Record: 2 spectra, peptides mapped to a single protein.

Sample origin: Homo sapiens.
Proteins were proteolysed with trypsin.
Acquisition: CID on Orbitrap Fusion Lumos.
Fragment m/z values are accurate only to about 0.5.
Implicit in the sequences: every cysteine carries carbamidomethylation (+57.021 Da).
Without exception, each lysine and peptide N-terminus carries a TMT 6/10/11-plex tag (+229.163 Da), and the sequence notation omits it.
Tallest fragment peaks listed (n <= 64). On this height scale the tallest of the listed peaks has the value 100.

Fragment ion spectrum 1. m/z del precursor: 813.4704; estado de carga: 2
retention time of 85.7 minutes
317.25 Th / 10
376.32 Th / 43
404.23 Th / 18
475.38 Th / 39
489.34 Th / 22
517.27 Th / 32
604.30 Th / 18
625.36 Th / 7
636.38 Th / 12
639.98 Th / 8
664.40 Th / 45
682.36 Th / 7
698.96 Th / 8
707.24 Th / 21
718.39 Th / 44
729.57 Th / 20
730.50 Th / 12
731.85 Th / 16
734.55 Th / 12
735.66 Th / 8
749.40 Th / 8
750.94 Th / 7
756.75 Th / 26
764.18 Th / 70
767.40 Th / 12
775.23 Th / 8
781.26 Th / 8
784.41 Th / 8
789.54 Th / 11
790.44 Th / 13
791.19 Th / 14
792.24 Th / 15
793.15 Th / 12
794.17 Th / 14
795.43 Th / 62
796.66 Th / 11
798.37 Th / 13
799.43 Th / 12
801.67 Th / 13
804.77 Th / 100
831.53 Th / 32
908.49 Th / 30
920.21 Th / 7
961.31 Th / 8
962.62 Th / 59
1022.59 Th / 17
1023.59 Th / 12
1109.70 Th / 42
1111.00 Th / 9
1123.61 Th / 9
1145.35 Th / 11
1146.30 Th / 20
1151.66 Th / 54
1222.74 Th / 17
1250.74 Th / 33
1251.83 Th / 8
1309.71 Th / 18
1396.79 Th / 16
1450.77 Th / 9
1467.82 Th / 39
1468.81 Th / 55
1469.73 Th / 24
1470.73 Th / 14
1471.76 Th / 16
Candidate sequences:
1) SSLFMLNEVK (very strong, 99%)
What each peak is:
prec-H2O^2	804.77
b5	795.43
y6	962.62
b8	1151.66
b4	664.40
y4	718.39
y1	376.32
y7	1109.70
y2	475.38
b9	1250.74
y5	831.53
b3	517.27
b6	908.49
a3	489.34
y9	1309.71
y3	604.30
b2	404.23
b7	1022.59
y8	1222.74
a5	767.40
a4	636.38
b7 isotope	1023.59
b1	317.25
a8	1123.61
b9 isotope	1251.83

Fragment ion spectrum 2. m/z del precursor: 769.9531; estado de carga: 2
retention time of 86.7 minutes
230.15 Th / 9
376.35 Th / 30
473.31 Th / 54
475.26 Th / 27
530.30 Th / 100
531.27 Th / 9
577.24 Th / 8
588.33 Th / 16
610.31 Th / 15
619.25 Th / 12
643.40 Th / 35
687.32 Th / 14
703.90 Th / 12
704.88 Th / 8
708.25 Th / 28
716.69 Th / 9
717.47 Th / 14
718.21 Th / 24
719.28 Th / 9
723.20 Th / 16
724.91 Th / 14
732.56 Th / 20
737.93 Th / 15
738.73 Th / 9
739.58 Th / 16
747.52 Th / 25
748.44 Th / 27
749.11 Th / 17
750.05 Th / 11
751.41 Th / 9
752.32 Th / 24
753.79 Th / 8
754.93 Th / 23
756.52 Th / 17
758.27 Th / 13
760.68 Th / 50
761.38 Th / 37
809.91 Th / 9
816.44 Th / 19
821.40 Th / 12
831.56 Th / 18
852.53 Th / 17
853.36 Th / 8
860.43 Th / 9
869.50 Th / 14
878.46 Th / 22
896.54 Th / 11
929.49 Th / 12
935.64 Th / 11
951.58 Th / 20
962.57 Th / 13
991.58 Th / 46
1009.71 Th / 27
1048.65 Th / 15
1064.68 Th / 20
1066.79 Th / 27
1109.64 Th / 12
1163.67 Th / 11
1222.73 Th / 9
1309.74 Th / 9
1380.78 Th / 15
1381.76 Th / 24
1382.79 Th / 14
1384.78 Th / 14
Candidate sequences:
1) SLFMLNEVK (very strong, 99%)
What each peak is:
prec-H2O^2	760.68
y1	376.35
b4	708.25
y2	475.26
b7	1064.68
y5	831.56
y6	962.57
y7	1109.64
b5	821.40
b6	935.64
b8	1163.67
y8	1222.73
b3	577.24

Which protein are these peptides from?
Kininogen-1 (KNG1, P01042).

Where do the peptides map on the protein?
SSLFMLNEVK (174-183), SLFMLNEVK (175-183).

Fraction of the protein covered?
2% of the sequence (10 out of 644 residues).